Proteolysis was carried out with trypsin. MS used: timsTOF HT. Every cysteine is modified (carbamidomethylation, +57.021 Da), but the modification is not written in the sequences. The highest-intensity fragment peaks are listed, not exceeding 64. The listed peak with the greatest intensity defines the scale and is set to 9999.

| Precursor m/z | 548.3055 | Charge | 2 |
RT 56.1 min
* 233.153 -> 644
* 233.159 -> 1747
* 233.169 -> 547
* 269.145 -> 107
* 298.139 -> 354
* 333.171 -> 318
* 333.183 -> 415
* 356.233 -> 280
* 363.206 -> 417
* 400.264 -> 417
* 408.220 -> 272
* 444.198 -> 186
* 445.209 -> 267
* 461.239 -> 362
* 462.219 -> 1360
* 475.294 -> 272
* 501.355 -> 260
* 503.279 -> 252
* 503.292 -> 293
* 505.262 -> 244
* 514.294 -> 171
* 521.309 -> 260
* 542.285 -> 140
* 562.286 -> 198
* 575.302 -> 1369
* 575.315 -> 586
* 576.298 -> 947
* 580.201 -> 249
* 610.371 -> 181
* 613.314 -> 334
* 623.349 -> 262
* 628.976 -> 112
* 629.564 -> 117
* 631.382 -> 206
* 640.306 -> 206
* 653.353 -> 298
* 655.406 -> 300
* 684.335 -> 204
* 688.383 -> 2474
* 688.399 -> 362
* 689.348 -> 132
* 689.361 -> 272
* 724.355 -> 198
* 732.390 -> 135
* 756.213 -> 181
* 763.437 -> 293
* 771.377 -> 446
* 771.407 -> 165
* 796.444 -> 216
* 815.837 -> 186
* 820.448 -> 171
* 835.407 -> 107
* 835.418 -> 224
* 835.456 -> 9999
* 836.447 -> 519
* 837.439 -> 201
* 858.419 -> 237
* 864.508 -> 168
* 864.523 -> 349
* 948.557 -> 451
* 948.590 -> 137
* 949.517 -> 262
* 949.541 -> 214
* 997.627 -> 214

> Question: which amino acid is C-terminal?
Lysine, written K.

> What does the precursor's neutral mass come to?
1094.596 Da, from (m/z − 1.00728) × 2.

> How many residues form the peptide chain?
9 amino acid residues.

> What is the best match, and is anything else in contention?
* FIFLLEADK	0.99

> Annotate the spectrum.
y7 835.456, y6 688.383, y5 575.302, y4 462.219, a2 233.169, y8 948.557, y3 333.171, b4-H2O 503.292, b6 763.437, b3 408.220, b8 949.517, b4 521.309

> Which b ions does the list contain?
b3, b4, b6 and b8.

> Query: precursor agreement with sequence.
That is an error of -4.3 ppm, since the calculated m/z is 548.3079.

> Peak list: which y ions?
y3, y4, y5, y6, y7 and y8.

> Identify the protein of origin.
Uncharacterized protein (NEF87_004633, A0ABY6HY84), residues 166 to 174.